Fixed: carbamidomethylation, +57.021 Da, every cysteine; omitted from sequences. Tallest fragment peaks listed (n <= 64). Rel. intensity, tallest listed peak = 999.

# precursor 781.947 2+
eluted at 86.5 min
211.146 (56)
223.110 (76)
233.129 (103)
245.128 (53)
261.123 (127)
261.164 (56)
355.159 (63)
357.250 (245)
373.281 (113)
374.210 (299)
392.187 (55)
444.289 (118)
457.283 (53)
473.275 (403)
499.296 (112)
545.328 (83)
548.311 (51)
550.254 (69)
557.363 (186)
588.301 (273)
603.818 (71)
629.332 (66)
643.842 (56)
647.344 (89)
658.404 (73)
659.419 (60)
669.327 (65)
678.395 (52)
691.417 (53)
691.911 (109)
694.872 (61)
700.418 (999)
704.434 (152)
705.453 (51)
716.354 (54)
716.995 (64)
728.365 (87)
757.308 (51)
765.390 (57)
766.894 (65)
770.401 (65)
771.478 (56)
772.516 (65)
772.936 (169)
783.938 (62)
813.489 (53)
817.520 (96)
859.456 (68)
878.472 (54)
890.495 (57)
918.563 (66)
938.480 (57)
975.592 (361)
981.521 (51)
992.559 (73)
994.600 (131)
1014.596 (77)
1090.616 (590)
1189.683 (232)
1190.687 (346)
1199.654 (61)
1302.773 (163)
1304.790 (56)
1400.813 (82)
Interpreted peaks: y3+ (357.250), y4+ (444.289), y5+ (557.363), y6+ (704.434), y7+ (817.520), y8+ (918.563), y9+ (975.592), y10+ (1090.616), y11+ (1189.683), y12+ (1302.773), y13++ (700.418), b2+ (261.123), b3+ (374.210), b4+ (473.275), b5+ (588.301), b8+ (859.456), y13-H2O++ (691.417), y13-NH3++ (691.911), b7-H2O+ (728.365), a2+ (233.129), precursor-H2O++ (772.936), int. PL (211.146)
Peptide: YPLVDGTLFLSPIK
Confidence: 0.99
Competing matches: none found
Mods: none
Calculated mass: 1561.8756 Da
Matched intensity: 62%
Measured neutral mass: 1561.879 Da

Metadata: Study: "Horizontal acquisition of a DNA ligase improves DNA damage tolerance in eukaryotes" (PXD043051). Derived from Adineta vaga. Conditions of this sample: material: whole animal soluble protein extract. The protein sample was treated with trypsin for digestion. Acquisition was done on timsTOF Pro.